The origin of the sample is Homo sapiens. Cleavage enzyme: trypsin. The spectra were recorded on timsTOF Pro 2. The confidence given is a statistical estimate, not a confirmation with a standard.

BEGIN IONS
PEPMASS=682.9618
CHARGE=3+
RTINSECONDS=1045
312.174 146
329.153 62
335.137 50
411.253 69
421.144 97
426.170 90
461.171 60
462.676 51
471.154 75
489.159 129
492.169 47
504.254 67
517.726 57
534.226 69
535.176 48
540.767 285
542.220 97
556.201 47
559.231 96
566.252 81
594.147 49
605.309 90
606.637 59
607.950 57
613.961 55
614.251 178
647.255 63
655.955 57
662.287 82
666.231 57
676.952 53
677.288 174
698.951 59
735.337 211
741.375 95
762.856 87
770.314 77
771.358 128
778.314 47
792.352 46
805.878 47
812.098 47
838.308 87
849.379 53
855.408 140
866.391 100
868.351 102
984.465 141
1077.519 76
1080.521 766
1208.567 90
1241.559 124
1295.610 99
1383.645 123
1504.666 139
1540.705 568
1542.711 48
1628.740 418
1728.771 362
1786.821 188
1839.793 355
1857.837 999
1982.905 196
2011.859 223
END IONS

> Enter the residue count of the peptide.
18 residues in total.

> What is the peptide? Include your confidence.
[+42.0106]-M[+15.9949]ETSASSSQPQDNSQVHR
Confidence in the match: confident, 99%
Other candidates: none

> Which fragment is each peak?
{"1857.837": "y_17", "1080.521": "y_9", "1540.705": "y_14", "1728.771": "y_16", "1839.793": "y_17-18", "540.767": "y_9^2", "735.337": "y_13^2", "677.288": "prec-17^3", "312.174": "y_2", "855.408": "y_7", "489.159": "b_4-18", "1295.610": "y_11", "542.220": "internal-PQDNS", "1208.567": "y_10", "411.253": "y_3", "676.952": "prec-18^3"}

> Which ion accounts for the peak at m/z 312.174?
The peak at m/z 312.174 belongs to y_2, i.e. the last 2 residues (HR), charge 1+.